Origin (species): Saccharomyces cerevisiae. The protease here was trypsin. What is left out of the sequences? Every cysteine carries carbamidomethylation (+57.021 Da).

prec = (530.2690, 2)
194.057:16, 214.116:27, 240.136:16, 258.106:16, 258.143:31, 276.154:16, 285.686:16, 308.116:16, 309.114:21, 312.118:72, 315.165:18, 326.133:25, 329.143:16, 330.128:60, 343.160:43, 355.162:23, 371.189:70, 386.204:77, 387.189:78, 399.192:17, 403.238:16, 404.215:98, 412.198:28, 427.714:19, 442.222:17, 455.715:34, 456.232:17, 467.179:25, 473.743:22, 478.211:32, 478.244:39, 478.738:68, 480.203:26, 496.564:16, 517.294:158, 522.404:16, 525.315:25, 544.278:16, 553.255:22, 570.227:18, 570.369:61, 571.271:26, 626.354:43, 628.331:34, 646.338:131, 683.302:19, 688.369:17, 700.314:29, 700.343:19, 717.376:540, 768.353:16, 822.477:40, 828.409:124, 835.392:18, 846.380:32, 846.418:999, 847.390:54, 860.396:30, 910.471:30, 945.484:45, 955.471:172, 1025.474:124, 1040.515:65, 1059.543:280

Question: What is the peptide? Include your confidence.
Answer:
- NVEAELQEK (prob. 99%)

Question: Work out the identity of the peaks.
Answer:
b2	214.116
QE internal	258.106
y2-H2O	258.143
y2	276.154
EAE-H2O internal	312.118
a3	315.165
b3-NH3	326.133
EAE internal	330.128
b3	343.160
ELQ internal	371.189
y3-H2O	386.204
y3-NH3	387.189
y3	404.215
AELQ internal	442.222
y4	517.294
y5-H2O	628.331
y5	646.338
y6-NH3	700.343
y6	717.376
y7-H2O	828.409
y7	846.418
y8	945.484